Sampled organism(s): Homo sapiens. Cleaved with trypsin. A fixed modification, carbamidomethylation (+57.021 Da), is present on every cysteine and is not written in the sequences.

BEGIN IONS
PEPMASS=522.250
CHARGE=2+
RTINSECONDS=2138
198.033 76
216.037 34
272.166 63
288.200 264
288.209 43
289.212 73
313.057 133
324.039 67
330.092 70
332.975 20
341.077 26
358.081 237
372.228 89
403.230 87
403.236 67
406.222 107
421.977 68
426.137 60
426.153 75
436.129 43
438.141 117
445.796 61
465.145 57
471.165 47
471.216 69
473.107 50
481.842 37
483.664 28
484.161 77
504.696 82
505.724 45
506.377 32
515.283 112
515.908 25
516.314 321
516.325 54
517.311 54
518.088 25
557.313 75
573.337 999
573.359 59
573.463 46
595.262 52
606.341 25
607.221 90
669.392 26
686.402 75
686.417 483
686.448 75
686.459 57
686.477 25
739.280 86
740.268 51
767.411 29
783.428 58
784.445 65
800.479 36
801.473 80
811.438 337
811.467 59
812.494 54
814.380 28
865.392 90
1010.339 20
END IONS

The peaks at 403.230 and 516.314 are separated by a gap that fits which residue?
Peak-to-peak difference 113.084; matches leucine or isoleucine (L/I), residue mass 113.084.

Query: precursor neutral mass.
Take the m/z, subtract 1.00728, multiply what remains by 2, and you get 1042.485 Da.

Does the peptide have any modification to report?
Yes, the peptide carries phosphorylation on Y1.

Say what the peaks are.
288.20 is y2 | 358.08 is b2 | 403.23 is y3 | 471.17 is b3 | 516.31 is y4 | 573.34 is y5 | 669.39 is y6-NH3 | 686.42 is y6 | 739.28 is b6-NH3 | 783.43 is y7-NH3

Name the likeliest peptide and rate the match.
Y(+79.97)NLGLDLR 99%

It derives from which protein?
Glutamate dehydrogenase 2, mitochondrial (GLUD2, P49448), residues 528 to 535; number of other genes with the same peptide: 1.

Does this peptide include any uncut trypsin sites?
It has none.